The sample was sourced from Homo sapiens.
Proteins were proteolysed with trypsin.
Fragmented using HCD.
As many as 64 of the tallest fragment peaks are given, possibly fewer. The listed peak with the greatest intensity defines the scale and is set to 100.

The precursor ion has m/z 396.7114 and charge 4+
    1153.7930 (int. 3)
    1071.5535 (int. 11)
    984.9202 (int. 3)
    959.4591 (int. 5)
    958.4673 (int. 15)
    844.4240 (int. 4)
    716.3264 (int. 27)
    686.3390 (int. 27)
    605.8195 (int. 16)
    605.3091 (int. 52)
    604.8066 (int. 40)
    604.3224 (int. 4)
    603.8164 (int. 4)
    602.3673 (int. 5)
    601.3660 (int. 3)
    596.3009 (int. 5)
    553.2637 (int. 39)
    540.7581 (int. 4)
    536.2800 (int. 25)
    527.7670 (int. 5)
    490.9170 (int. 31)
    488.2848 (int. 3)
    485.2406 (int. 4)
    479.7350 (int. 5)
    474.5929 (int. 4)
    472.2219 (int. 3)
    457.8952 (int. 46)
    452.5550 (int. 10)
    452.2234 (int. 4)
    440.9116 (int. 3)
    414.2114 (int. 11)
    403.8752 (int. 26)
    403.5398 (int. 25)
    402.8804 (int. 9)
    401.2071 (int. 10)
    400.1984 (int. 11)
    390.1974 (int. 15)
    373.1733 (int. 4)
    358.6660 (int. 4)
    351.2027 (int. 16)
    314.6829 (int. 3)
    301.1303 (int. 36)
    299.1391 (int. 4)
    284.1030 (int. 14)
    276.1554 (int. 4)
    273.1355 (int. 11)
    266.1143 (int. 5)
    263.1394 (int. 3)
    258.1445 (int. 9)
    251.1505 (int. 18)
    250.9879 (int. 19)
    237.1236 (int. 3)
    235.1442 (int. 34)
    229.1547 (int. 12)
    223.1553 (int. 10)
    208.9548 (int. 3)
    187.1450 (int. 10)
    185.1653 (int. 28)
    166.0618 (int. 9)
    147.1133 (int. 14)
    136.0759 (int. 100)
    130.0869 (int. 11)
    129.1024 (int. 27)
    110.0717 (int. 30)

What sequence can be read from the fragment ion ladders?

Precursor m/z 396.7114 at 4+ works out to 1582.816 Da neutral mass.

We read the y series from the C-terminus, starting from water plus a proton (19.018):
y1 147.1133: +128.0955 = K
y2 276.1554: +129.0421 = E
y3 390.1974: +114.0420 = N
y4 553.2637: +163.0663 = Y
y5 716.3264: +163.0627 = Y
y6 844.4240: +128.0976 = K
y7 958.4673: +114.0433 = N
y8 1071.5535: +113.0862 = L/I
From the last y ion to the whole peptide (MH+): 512.27 = residues not identified by this step

From these steps alone: (512.27 Da)LNKYYNEK. Mass does not tell L from I, so L stands for either.

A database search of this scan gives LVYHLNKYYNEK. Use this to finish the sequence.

512.27 Da is LVYH, whose residues add up to 512.275.
Its calculated mass is 1582.814 Da, and the precursor gives 1582.816.

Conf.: firm, 99%
What each peak is:
136.0759  Imm-Y
605.3091  y9++ 13C
457.8952  y10+++
604.8066  y9++
553.2637  y4+
301.1303  int(YH)
235.1442  int(VY-CO)
490.9170  y11+++
110.0717  Imm-H
185.1653  a2+
129.1024  y1-H2O+
716.3264  y5+
686.3390  y10++
403.8752  y9+++ 13C
536.2800  y8++
403.5398  y9+++
251.1505  int(HL)
958.4673  y7+
390.1974  y3+
147.1133  y1+
130.0869  y1-NH3+
400.1984  int(VYH)
1071.5535  y8+
273.1355  int(YH-CO)
414.2114  int(YHL)
223.1553  int(HL-CO)
258.1445  y2-H2O+
596.3009  y9-NH3++
479.7350  y7++
527.7670  y8-NH3++
844.4240  y6+
373.1733  y3-NH3+
276.1554  y2+
358.6660  y5++
263.1394  int(VY)